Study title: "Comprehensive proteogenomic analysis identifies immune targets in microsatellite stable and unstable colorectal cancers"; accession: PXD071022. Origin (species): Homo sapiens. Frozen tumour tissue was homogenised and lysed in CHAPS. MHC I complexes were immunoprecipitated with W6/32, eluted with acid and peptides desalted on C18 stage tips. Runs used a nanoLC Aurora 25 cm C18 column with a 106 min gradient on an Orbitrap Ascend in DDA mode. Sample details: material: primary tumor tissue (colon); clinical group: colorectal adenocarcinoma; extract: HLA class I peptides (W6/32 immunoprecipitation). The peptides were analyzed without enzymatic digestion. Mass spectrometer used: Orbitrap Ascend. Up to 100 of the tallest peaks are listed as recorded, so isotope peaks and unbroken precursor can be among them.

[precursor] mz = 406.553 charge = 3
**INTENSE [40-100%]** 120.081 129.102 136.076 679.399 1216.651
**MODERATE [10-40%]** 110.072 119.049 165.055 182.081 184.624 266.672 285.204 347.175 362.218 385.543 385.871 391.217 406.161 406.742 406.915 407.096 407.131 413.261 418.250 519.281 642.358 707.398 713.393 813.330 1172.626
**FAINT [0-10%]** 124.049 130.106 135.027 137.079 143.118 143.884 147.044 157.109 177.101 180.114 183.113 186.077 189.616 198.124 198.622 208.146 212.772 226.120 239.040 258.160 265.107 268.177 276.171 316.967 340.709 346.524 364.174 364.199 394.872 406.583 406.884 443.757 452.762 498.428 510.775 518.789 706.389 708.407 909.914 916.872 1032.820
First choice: RKQFFKSNY
Estimated probability: 99%
Modifications: none; Calculated mass: 1216.6353 Da; Matched intensity: 27%; Cleavages seen: 5 of 8; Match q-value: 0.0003; Protein: Peroxisome proliferator-activated receptor gamma coactivator 1-alpha (PPARGC1A, Q9UBK2); Residues: 753-761; Species: Homo sapiens; Stretches of unproven order: R1-K2, S7-N8
Peaks accounted for:
imm(Y)	136.076
imm(F)	120.081
b2	285.204
y1	182.081
b5	707.398
b3	413.261
b6++	418.250
b8++	518.789
b2-NH3	268.177
b3-NH3++	198.622
b7-H2O++	452.762
b5 isotope	708.407
imm(Y) isotope	137.079